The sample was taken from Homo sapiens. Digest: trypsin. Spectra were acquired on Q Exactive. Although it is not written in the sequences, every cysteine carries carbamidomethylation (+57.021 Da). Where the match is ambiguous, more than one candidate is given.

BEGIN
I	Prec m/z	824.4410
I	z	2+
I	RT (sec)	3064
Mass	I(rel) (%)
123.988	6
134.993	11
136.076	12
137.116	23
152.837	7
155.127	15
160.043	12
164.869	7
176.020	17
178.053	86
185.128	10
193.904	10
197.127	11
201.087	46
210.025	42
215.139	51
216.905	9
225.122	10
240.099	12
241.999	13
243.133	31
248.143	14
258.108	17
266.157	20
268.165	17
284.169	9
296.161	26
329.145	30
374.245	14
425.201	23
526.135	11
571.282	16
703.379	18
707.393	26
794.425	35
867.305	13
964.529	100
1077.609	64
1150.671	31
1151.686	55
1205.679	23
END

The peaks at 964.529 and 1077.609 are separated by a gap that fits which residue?
The two peaks differ by 113.080; this matches leucine or isoleucine (L/I), residue mass 113.084.

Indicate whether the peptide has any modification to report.
Yes. Reportable: a heavy SILAC label on K13 and a heavy SILAC label on K15.

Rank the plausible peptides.
ELAEQLGLSTGEK(+8)EK(+8)
Estimated confidence: confident

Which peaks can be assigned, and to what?
y(9) = 964.53; y(10) = 1077.61; a(2) = 215.14; int AE = 201.09; y(7) = 794.43; b(2) = 243.13; int AEQ = 329.15; y(6) = 707.39; b(3)-H2O = 296.16; y(1)-H2O = 137.12; b(4)-H2O = 425.20; y(11) = 1205.68; y(2)-H2O = 266.16; y(13)^2 = 703.38; int EQ = 258.11; b(5) = 571.28; y(1) = 155.13; int EQ-H2O = 240.10; int LA = 185.13; b(2)-H2O = 225.12; y(2) = 284.17